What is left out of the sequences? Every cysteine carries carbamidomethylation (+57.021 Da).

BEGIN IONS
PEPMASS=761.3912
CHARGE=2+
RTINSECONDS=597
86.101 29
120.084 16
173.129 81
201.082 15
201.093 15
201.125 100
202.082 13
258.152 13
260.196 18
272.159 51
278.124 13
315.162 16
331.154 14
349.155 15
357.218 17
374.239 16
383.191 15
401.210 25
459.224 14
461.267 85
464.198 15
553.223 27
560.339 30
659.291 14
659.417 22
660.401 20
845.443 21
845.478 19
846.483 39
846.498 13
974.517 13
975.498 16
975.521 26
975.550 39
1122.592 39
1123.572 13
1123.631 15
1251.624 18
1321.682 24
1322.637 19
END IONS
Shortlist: {"SLAEFEWVVSNLK": "99%"}
Chemical formula: C71H108N16O21; Monoisotopic mass: 1520.7875 Da; Error: -12.9 ppm; Explained intensity: 53%; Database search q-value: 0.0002; Neutral mass: 1520.768 Da
Fragment annotation: 260.20 (y2), 374.24 (y3), 461.27 (y4), 560.34 (y5), 659.42 (y6), 845.48 (y7), 974.52 (y8), 1321.68 (y11), 201.13 (b2), 272.16 (b3), 401.21 (b4), 357.22 (y3-NH3), 383.19 (b4-H2O), 659.29 (b6-H2O), 173.13 (a2), 202.08 (internal-SN)

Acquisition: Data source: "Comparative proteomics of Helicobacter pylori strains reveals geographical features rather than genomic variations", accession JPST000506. Sample details: organism: Helicobacter pylori. Digestion: trypsin.